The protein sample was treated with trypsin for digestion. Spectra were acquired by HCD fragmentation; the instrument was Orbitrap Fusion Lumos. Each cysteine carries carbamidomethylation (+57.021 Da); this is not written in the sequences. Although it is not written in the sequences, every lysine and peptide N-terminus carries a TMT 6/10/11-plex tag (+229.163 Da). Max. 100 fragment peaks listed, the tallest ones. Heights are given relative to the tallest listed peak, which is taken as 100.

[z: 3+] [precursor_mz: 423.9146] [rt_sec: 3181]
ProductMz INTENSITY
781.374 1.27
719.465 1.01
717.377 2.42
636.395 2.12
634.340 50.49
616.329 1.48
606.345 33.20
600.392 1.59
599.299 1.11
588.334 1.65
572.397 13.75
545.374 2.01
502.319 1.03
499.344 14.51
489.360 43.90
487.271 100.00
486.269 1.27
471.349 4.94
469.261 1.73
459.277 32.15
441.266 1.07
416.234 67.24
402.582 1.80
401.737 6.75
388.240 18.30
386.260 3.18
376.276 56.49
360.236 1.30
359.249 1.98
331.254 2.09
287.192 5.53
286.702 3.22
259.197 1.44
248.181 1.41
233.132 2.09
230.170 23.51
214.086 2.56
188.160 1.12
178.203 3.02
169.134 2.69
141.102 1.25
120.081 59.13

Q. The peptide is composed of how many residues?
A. Length: 7 residues.

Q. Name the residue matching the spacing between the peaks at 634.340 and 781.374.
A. With a residue mass of 147.035, methionine (M) with oxidation matches the gap of 147.034.

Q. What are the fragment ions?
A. 487.271 (b3), 416.234 (b2), 120.081 (immonium F), 376.276 (y1), 634.340 (b4), 489.360 (y2), 606.345 (a4), 459.277 (a3), 230.170 (whole tag), 388.240 (a2), 572.397 (y3-CH4SO), 287.192 (b1), 471.349 (y2-H2O), 717.377 (b5-CH4SO), 636.395 (y3), 359.249 (y1-NH3), 402.582 (p-CH4SO+++), 469.261 (b3-H2O), 616.329 (b4-H2O), 259.197 (a1), 781.374 (b5), 719.465 (y4-CH4SO)

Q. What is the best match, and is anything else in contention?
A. GEAFM(+15.99)LK
Assignment confidence: secure

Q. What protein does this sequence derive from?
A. Murinoglobulin-1 (Mug1, P28665), residues 807 to 813; it is shared, with other genes numbering 3.

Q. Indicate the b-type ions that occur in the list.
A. b1, b2, b3, b4 and b5.

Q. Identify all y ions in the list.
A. y1, y2 and y3.